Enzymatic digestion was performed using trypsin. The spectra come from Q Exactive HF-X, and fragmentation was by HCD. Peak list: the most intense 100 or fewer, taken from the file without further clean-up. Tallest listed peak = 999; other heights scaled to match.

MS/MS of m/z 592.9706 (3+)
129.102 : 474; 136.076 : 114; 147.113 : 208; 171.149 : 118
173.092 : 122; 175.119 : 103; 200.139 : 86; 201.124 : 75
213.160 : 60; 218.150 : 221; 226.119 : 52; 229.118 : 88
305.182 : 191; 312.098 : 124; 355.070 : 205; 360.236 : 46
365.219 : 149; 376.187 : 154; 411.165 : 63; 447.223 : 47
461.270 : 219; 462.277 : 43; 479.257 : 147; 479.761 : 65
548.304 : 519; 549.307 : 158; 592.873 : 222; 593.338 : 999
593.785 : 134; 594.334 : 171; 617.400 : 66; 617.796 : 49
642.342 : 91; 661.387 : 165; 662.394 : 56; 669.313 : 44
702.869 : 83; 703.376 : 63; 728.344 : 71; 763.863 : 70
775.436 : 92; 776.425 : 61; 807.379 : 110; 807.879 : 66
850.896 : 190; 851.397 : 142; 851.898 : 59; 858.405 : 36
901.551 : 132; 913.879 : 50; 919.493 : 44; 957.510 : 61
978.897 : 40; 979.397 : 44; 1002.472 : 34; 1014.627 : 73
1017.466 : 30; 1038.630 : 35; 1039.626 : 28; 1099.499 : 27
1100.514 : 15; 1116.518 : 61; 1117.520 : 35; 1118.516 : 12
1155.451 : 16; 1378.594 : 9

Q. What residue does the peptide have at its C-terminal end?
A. Lysine, K.

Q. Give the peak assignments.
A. 147.113 y1, 218.150 y2, 305.182 y3, 461.270 y5, 548.304 y6, 661.387 y7, 775.436 y8, 919.493 y10, 642.342 b6, 1002.472 b10, 1116.518 b11, 129.102 y1-18, 200.139 y2-18, 201.124 y2-17, 1099.499 b11-17, 728.344 b15-17(2+), 807.379 b17-17(2+), 462.277 y5 M+1, 549.307 y6 M+1, 662.394 y7 M+1, 807.879 b17-17(2+) M+1, 1117.520 b11 M+1, 1118.516 b11 M+2

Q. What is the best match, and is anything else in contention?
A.
  VDKGIETDGSNLSGVSAK (prob. 99%)

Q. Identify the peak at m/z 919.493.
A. Ion: y10. m/z: 919.493. Corresponds to the last 10 residues (GSNLSGVSAK), charge 1+.

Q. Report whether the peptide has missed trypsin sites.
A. 1; cleavage was missed after K3.